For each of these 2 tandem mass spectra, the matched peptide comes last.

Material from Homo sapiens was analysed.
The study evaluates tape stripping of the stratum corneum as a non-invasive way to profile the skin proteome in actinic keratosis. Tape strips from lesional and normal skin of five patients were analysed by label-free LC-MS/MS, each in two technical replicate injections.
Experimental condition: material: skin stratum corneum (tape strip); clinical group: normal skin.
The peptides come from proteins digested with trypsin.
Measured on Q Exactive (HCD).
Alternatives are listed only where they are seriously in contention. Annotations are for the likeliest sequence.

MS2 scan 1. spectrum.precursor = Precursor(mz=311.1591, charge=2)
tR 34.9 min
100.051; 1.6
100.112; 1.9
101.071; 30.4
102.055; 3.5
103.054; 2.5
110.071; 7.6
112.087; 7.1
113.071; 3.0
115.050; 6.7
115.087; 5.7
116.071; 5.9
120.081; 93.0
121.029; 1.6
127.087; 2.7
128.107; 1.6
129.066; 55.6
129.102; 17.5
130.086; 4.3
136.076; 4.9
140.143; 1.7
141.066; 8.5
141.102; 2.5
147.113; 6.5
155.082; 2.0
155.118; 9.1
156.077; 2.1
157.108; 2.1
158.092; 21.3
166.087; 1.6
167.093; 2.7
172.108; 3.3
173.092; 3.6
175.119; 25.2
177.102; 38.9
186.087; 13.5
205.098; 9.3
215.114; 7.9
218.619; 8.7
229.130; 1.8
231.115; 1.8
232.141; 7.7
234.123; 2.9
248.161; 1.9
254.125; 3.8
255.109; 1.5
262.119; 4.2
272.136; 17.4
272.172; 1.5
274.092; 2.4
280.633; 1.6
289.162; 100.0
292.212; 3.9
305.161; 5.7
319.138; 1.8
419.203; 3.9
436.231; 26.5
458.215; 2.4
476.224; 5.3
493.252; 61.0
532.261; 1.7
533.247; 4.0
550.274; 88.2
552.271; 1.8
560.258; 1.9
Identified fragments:
175.12,y1+ +R
232.14,y2+ +G
289.16,y3+ +G
436.23,y4+ +F
218.62,y4++
493.25,y5+ +G
550.27,y6+ +G
129.07,b2+ +AG
186.09,b3+ +G
157.11,y1-H2O+
215.11,y2-NH3+
272.14,y3-NH3+
419.20,y4-NH3+
476.22,y5-NH3+
533.25,y6-NH3+
101.07,a2+
158.09,a3+
115.05,internal GG
177.10,internal GF-CO
205.10,internal GF
262.12,internal GGF
319.14,internal GGFG
112.09,R-NH3 immonium
120.08,F immonium
Match: AGGFGGR
Estimated probability: 99%
Error: +0.9 ppm; Backbone bonds with an ion: 6 of 6; Order not fixed by the main ion series: none

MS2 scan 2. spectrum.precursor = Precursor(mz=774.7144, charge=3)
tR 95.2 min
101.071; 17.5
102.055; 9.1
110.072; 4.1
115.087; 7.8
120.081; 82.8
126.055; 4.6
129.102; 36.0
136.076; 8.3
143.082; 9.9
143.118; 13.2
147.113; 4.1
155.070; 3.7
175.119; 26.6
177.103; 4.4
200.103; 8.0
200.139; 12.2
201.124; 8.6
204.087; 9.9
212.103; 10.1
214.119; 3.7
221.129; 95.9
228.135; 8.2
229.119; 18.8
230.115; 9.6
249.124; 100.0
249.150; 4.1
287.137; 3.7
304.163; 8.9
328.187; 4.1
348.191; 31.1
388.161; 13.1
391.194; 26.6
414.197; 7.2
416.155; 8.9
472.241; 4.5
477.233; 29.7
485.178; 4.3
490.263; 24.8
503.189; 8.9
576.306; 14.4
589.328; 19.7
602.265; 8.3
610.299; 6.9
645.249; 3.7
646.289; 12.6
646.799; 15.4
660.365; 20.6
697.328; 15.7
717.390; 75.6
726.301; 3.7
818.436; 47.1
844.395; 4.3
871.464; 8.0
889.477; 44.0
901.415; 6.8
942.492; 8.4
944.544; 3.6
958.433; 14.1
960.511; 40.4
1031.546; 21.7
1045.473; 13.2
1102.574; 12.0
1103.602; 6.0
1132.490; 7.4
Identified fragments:
175.12,y1+ +R
304.16,y2+ +E
391.19,y3+ +S
490.26,y4+ +V
589.33,y5+ +V
660.37,y6+ +A
717.39,y7+ +G
818.44,y8+ +T
889.48,y9+ +A
960.51,y10+ +A
1031.55,y11+ +A
1102.57,y12+ +A
249.12,b2+ +TF
348.19,b3+ +V
477.23,b4+ +E
576.31,b5+ +V
287.14,y2-NH3+
871.46,y9-H2O+
942.49,y10-H2O+
472.24,y10-NH3++
221.13,a2+
115.09,internal AA-CO
143.08,internal AA
200.10,internal QA
201.12,internal VE-CO
212.10,internal TQ-H2O
214.12,internal AAA
228.14,internal GAV
229.12,internal VE
230.12,internal TQ
328.19,internal VEV
101.07,Q immonium
102.06,E immonium
120.08,F immonium
Match: TFVEVDENGTQAAAATGAVVSER
Estimated probability: 99%
Error: +3.4 ppm; Backbone bonds with an ion: 16 of 22; From protein: Serpin B12 (SERPINB12, Q96P63); Order not fixed by the main ion series: T1-F2, D6-Q11